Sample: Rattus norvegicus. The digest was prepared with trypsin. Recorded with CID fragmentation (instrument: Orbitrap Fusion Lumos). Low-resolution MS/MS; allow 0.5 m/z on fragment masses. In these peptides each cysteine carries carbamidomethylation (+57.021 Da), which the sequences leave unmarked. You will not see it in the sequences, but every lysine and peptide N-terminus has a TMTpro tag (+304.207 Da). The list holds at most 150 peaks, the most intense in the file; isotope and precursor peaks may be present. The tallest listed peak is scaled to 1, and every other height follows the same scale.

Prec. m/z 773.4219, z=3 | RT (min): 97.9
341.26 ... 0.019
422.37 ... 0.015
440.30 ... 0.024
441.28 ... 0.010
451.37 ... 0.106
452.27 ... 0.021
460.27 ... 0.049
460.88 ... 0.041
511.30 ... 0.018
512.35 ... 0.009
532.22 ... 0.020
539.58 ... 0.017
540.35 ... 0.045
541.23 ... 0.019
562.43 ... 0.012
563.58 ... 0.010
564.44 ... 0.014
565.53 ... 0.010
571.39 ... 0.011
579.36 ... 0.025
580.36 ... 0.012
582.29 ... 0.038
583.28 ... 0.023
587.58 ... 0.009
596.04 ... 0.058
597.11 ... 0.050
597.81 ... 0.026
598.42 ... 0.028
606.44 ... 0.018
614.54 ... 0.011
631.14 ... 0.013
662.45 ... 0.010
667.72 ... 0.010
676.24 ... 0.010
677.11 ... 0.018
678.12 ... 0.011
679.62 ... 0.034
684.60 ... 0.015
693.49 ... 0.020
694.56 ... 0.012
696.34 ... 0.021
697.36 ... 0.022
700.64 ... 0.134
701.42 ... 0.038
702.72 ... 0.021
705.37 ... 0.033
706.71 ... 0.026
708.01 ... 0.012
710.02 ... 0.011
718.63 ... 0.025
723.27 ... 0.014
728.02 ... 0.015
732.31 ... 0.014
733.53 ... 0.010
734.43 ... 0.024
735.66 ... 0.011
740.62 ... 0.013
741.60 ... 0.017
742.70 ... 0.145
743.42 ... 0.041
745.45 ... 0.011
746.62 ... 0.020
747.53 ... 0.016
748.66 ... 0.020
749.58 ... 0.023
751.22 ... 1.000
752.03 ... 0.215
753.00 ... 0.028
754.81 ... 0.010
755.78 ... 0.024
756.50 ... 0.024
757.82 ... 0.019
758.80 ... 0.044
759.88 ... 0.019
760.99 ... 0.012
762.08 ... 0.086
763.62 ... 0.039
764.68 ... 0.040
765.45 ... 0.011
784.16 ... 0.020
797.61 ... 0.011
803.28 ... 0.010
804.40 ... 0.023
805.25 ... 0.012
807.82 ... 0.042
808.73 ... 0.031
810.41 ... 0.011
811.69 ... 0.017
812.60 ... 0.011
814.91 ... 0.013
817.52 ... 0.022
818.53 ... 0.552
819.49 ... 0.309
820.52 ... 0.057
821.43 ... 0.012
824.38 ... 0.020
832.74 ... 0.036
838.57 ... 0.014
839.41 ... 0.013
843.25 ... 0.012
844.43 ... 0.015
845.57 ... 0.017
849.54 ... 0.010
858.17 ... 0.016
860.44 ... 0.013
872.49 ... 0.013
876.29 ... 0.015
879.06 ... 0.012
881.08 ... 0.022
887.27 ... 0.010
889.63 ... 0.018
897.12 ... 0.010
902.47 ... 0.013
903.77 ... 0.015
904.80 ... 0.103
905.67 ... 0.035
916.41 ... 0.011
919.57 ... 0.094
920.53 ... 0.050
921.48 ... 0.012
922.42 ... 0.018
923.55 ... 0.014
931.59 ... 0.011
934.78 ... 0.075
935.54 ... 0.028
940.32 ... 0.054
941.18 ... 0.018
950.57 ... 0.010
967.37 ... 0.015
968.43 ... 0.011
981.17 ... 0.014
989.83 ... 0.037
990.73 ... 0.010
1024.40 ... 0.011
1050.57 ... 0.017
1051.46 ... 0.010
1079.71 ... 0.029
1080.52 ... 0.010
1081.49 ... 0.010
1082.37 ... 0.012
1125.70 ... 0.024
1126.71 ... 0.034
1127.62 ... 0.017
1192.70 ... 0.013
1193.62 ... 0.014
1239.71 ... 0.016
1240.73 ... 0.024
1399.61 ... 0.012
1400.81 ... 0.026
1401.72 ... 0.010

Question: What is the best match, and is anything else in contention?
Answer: DWVIPPINCPENQK (0.99)

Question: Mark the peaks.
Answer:
451.37 → y1
452.27 → y1 isotope
579.36 → y2
580.36 → y2 isotope
700.64 → b9 2+
705.37 → b3
751.22 → y10 2+
818.53 → b4
819.49 → b4 isotope
919.57 → y5
920.53 → y5 isotope
1079.71 → y6
1080.52 → y6 isotope
1125.70 → b7

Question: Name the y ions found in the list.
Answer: y1, y2, y5, y6 and y10.

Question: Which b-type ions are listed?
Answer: b3, b4, b7 and b9.